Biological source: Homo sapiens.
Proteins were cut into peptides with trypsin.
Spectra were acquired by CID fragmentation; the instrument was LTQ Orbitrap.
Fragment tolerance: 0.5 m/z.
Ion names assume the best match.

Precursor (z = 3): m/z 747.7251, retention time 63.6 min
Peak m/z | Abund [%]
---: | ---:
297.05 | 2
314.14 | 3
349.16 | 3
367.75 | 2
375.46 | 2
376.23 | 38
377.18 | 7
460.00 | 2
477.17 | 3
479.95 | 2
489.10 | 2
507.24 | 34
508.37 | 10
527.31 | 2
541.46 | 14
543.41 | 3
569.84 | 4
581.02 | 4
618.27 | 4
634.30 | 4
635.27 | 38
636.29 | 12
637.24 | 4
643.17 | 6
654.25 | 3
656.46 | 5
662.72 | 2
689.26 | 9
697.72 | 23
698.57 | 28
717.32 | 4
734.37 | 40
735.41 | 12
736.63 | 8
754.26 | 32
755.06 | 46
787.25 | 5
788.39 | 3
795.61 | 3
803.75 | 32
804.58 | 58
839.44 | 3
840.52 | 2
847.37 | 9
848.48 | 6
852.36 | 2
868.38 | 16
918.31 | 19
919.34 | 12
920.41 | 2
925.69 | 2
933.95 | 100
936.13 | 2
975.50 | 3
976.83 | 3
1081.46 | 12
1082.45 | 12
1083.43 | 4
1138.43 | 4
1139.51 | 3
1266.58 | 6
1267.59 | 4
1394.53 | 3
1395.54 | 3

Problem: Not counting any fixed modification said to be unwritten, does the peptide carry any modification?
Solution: Yes, it has a TMT 6/10/11-plex tag on the N-terminus and a TMT 6/10/11-plex tag on K15.

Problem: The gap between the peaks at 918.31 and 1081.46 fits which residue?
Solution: For a gap of 163.15, the match is tyrosine (Y), with residue mass 163.06.

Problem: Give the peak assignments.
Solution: {"376.23": "y1 +K[TMT6plex]", "507.24": "y2 +M", "635.27": "y3 +Q", "734.37": "y4 +V", "367.75": "y4++", "847.37": "y5 +I", "975.50": "y6 +Q", "787.25": "b5", "918.31": "b6 +M", "1081.46": "b7 +Y", "541.46": "b7++", "1138.43": "b8 +G", "569.84": "b8++", "1266.58": "b9 +Q", "1394.53": "b10 +Q", "697.72": "b10++", "754.26": "b11++ +I", "803.75": "b12++ +V", "868.38": "b13++ +Q", "933.95": "b14++ +M", "618.27": "y3-NH3", "717.32": "y4-NH3", "689.26": "b10-H2O++ or b10-NH3++", "377.18": "y1 isotope", "508.37": "y2 isotope", "636.29": "y3 isotope", "735.41": "y4 isotope", "848.48": "y5 isotope", "919.34": "b6 isotope", "1139.51": "b8 isotope", "1267.59": "b9 isotope", "1395.54": "b10 isotope"}

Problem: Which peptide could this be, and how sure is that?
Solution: [TMT6plex]-AELDEMYGQQIVQMK[TMT6plex]
P(correct): 0.99

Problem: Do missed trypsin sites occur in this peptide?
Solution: It has none.